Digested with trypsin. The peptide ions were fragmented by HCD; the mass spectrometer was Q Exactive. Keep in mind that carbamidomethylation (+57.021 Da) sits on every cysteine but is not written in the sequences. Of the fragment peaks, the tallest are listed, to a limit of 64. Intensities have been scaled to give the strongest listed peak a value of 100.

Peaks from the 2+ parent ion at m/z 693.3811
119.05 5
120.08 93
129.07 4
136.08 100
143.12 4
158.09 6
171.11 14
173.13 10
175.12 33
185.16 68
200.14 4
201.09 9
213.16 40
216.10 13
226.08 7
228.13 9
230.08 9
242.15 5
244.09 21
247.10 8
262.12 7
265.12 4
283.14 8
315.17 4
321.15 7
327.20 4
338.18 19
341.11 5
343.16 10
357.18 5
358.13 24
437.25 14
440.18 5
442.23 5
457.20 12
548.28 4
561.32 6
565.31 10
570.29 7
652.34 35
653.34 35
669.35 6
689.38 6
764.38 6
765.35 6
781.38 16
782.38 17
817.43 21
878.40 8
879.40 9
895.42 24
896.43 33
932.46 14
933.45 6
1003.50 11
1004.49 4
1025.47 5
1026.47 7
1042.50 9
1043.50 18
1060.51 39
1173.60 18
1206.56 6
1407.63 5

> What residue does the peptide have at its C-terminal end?
Arginine [R].

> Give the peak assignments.
175.12 -> y1 +R, 561.32 -> y4 +SWL, 689.38 -> y5 +Q, 817.43 -> y7 +GA, 932.46 -> y8 +D, 1003.50 -> y9 +A, 1060.51 -> y10 +G, 1173.60 -> y11 +I, 213.16 -> b2 +LV, 158.09 -> y1-NH3, 1042.50 -> y10-H2O, 1043.50 -> y10-NH3, 185.16 -> a2, 242.15 -> int(IGA), 244.09 -> int(GAD), 357.18 -> int(IGAD)

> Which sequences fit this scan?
{"LVIGADGAQSWLR": "99%"}

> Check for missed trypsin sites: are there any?
No site was missed.

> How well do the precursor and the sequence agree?
Error +1.0 ppm vs. calculated m/z 693.3804.

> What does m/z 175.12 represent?
Peak at m/z 175.12, assigned y1: the last residue (R), charge 1+.